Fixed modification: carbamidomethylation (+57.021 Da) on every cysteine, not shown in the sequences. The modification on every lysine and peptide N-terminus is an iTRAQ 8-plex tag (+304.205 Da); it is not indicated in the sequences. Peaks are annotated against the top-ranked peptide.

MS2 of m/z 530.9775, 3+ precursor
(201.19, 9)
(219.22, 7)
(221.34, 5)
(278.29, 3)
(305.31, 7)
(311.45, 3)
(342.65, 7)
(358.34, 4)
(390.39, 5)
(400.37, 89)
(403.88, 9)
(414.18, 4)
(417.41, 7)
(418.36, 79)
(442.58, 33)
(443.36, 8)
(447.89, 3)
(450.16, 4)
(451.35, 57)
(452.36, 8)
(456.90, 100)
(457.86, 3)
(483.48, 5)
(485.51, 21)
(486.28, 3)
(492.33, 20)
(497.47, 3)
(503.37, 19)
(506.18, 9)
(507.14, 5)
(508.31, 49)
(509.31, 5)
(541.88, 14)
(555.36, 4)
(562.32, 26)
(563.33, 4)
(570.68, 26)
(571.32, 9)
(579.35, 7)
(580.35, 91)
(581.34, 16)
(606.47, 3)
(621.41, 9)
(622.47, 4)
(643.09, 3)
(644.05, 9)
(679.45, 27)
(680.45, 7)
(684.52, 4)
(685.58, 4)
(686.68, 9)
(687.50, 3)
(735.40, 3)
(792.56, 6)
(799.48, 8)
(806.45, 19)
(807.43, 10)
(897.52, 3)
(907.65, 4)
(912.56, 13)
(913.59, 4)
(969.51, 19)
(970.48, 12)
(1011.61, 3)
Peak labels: 451.35 (y1) | 580.35 (y2) | 679.45 (y3) | 792.56 (y4) | 907.65 (y5) | 555.36 (b2) | 278.29 (b2 2+) | 684.52 (b3) | 799.48 (b4) | 400.37 (b4 2+) | 912.56 (b5) | 456.90 (b5 2+) | 1011.61 (b6) | 506.18 (b6 2+) | 570.68 (b7 2+) | 452.36 (y1 13C) | 581.34 (y2 13C) | 680.45 (y3 13C) | 913.59 (b5 13C)
Top candidate: HLEDLVEK
Assignment confidence: 99%
Lower-ranked matches: n/a
Calculated mass: 1589.9238 Da
Error: -8.3 ppm
Explained intensity: 49%
Bonds covered: 6 of 7
Protein: Ribosome-binding protein 1 (Rrbp1, F1M853)
Protein positions: 1223-1230
Residues whose order the peaks leave open: H1-L2

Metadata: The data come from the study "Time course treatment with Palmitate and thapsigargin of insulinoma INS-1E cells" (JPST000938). The sample originates from Rattus rattus. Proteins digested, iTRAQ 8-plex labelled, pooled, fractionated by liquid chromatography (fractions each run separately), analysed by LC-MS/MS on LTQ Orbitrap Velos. Digestion of the proteins employed trypsin. Mass spectrometer: LTQ Orbitrap Velos. Fragmentation method: CID. Low-resolution MS/MS; allow 0.5 m/z on fragment masses.